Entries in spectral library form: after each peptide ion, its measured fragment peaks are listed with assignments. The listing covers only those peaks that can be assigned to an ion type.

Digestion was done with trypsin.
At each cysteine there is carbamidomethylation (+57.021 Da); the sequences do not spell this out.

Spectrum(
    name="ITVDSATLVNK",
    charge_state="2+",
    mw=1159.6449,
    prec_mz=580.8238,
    productMz=[296.191, 429.232, 524.284, 574.349, 587.300, 645.387, 688.343, 732.419, 783.425, 830.422, 847.446, 946.517, 1160.646],
    relInt=[11.2, 5.4, 4.6, 14.0, 24.0, 10.8, 7.1, 42.0, 6.0, 4.8, 100.0, 81.4, 16.0],
    assignment=["b3-H2O", "b4", "y10^2", "y5", "b6", "y6", "b7", "y7", "b8-H2O", "y8-NH3", "y8", "y9", "prec"]
)
Confidence in the match: confident, 99%

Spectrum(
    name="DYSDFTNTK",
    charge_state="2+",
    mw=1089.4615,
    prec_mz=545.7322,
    productMz=[251.096, 263.101, 279.091, 344.189, 362.197, 463.247, 479.709, 481.154, 488.217, 592.310, 610.312, 725.344, 794.361, 795.344, 812.374],
    relInt=[37.5, 2.7, 12.2, 2.0, 6.9, 20.3, 1.9, 1.7, 2.1, 1.7, 34.1, 34.8, 12.9, 1.9, 100.0],
    assignment=["a2", "int(DF)", "b2", "y3-H2O", "y3", "y4", "y8-NH3^2", "b4", "y8^2", "y5-H2O", "y5", "y6", "y7-H2O", "y7-NH3", "y7"]
)
Confidence in the match: confident, 99%

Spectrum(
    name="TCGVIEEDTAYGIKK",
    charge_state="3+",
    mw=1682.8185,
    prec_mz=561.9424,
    productMz=[243.131, 319.104, 390.734, 400.159, 418.168, 445.310, 448.244, 503.258, 531.251, 577.290, 608.372, 633.826, 642.285, 660.300, 679.414, 683.362, 780.450, 895.481, 1024.530, 1135.558, 1422.741, 1582.775],
    relInt=[7.1, 8.2, 8.0, 5.6, 17.5, 29.8, 10.4, 7.8, 16.9, 9.9, 51.9, 36.2, 7.3, 6.0, 50.2, 12.0, 41.0, 34.5, 19.4, 14.9, 100.0, 53.1],
    assignment=["int(IE)", "b3", "y7^2", "b4-H2O", "b4", "y4", "y8^2", "a5", "b5", "y10^2", "y5", "y11^2", "b6-H2O", "b6", "y6", "y12^2", "y7", "y8", "y9", "y10-H2O", "y13", "y14"]
)
Confidence in the match: confident, 99%